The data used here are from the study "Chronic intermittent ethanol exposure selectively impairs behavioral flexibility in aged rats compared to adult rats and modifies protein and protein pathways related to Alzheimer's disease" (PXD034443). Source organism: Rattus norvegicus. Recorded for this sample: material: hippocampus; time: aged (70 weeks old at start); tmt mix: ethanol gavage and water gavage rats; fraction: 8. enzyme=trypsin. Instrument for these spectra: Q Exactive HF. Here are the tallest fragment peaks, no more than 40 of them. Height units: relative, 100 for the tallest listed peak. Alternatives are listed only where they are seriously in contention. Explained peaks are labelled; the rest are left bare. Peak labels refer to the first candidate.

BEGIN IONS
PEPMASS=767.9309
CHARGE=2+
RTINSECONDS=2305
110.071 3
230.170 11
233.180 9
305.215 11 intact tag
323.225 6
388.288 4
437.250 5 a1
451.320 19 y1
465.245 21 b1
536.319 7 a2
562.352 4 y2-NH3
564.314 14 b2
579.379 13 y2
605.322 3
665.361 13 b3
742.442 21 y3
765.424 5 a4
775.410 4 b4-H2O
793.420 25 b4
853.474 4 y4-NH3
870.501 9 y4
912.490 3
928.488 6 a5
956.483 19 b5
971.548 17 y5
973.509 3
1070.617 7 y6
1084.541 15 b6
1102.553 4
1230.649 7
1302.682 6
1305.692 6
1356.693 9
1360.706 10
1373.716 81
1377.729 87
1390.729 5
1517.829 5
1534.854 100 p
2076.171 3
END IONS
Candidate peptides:
1) [TMTpro]-C[Carbamidomethyl]VTQYQK[TMTpro], very strong
Modified residues: a TMTpro tag on the N-terminus, carbamidomethylation on C1 and a TMTpro tag on K7
Calculated monoisotopic mass: 1533.8470 Da
Bond coverage: 6 of 6
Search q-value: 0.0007
From protein: Major prion protein (Prnp, P13852)
Protein positions: 214-220